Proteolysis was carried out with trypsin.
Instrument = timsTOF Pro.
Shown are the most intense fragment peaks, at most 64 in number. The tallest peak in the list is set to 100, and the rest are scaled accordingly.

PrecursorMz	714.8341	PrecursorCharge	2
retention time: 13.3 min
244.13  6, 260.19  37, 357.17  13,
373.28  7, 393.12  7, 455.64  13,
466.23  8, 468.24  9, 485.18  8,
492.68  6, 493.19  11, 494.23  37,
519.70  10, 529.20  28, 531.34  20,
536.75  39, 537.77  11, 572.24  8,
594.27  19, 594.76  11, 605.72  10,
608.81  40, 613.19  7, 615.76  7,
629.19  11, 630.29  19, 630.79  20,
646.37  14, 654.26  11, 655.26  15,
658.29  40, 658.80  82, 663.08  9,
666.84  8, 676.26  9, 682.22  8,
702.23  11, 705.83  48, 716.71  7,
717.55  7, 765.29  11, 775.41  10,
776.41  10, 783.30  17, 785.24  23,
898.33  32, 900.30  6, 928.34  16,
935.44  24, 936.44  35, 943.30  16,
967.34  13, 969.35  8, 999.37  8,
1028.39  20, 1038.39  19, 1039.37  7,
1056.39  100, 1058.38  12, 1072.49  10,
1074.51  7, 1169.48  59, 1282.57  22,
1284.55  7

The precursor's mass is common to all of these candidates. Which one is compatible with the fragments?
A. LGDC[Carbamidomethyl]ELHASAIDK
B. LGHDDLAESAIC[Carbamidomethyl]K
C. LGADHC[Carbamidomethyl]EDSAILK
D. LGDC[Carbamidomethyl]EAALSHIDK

Candidate C.

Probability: 99%
Interpreted peaks:
  373.28 y3
  531.34 y5
  646.37 y6
  775.41 y7
  935.44 y8
  1072.49 y9
  536.75 y9++
  594.27 y10++
  658.29 y12++
  357.17 b4
  494.23 b5
  654.26 b6
  783.30 b7
  898.33 b8
  493.19 b9++
  1056.39 b10
  1169.48 b11
  1282.57 b12
  765.29 b7-H2O
  967.34 b9-H2O
  1038.39 b10-H2O
  519.70 b10-H2O++
  705.83 precursor-H2O++